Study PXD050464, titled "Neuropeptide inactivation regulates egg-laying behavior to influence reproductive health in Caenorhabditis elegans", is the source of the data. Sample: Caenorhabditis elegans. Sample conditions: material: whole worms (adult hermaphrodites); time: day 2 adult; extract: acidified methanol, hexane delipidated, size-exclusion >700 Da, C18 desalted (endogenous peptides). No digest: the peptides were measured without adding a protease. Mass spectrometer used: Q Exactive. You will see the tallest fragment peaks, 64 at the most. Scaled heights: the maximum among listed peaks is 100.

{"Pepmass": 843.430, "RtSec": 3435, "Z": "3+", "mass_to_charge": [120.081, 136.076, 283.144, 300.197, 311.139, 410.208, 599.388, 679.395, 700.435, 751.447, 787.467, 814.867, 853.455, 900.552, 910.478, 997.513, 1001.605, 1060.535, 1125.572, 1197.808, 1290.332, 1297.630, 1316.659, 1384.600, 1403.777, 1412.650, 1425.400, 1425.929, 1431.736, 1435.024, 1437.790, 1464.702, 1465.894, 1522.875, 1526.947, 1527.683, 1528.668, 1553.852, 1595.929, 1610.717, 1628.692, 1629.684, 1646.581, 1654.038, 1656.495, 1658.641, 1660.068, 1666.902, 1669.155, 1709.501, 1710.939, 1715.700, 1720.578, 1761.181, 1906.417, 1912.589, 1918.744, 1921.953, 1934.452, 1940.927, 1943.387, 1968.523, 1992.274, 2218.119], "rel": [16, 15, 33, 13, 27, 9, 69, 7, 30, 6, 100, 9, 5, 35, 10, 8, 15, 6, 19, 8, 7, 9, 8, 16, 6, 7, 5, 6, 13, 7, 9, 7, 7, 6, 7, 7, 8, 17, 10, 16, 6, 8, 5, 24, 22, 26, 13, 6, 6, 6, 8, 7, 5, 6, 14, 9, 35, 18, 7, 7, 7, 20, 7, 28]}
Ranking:
#1 FYVLRSSGSQGDDDTLSTPLTRL 0.99
Intensity explained: 53%
Cleavages seen: 14 of 22
Protein match: Neuropeptide-Like Protein (CELE_K10C9.1, O61891)
Species: Caenorhabditis elegans
Neutral mass: 2527.268 Da
Marked peaks:
787.467  y7
599.388  y5
900.552  y8
283.144  a2
700.435  y6
2218.119  y21
311.139  b2
1125.572  b10
120.081  Imm-F
1610.717  b15-H2O
1001.605  y9
136.076  Imm-Y
300.197  y5^2+
910.478  b8
814.867  b15^2+
1297.630  b12
410.208  b3
997.513  b9
1412.650  b13
679.395  b5
1527.683  b14
853.455  b7